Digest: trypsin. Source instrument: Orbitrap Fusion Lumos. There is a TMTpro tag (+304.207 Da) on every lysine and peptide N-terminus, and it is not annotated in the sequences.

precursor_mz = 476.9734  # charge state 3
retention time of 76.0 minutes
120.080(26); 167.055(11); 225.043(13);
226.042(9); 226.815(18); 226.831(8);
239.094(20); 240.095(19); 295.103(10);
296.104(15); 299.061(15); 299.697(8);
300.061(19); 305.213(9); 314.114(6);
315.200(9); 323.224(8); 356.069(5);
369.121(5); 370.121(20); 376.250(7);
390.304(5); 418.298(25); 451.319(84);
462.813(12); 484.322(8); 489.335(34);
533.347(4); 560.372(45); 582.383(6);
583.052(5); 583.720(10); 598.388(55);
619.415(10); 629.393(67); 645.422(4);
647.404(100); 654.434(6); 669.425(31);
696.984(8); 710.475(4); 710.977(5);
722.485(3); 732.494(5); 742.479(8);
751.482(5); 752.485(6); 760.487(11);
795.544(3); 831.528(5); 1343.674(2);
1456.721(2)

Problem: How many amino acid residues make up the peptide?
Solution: 8 residues.

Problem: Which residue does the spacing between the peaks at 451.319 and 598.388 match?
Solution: Measured gap 147.069 versus residue mass 147.068: a match to phenylalanine (F).

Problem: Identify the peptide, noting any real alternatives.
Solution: LAASIAFK, 0.99

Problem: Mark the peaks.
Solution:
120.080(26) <immonium F>; 167.055(11) <unassigned>; 225.043(13) <unassigned>;
226.042(9) <unassigned>; 226.815(18) <unassigned>; 226.831(8) <unassigned>;
239.094(20) <unassigned>; 240.095(19) <unassigned>; 295.103(10) <unassigned>;
296.104(15) <unassigned>; 299.061(15) <unassigned>; 299.697(8) <y2++>;
300.061(19) <unassigned>; 305.213(9) <whole tag>; 314.114(6) <unassigned>;
315.200(9) <unassigned>; 323.224(8) <unassigned>; 356.069(5) <unassigned>;
369.121(5) <unassigned>; 370.121(20) <unassigned>; 376.250(7) <unassigned>;
390.304(5) <a1>; 418.298(25) <b1>; 451.319(84) <y1>;
462.813(12) <unassigned>; 484.322(8) <unassigned>; 489.335(34) <b2>;
533.347(4) <unassigned>; 560.372(45) <b3>; 582.383(6) <unassigned>;
583.052(5) <unassigned>; 583.720(10) <unassigned>; 598.388(55) <y2>;
619.415(10) <unassigned>; 629.393(67) <b4-H2O>; 645.422(4) <unassigned>;
647.404(100) <b4>; 654.434(6) <unassigned>; 669.425(31) <y3>;
696.984(8) <unassigned>; 710.475(4) <unassigned>; 710.977(5) <unassigned>;
722.485(3) <unassigned>; 732.494(5) <a5>; 742.479(8) <b5-H2O>;
751.482(5) <unassigned>; 752.485(6) <unassigned>; 760.487(11) <b5>;
795.544(3) <unassigned>; 831.528(5) <b6>; 1343.674(2) <unassigned>;
1456.721(2) <unassigned>

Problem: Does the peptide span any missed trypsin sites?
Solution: Missed sites: 0.

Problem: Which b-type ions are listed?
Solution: b1, b2, b3, b4, b5 and b6.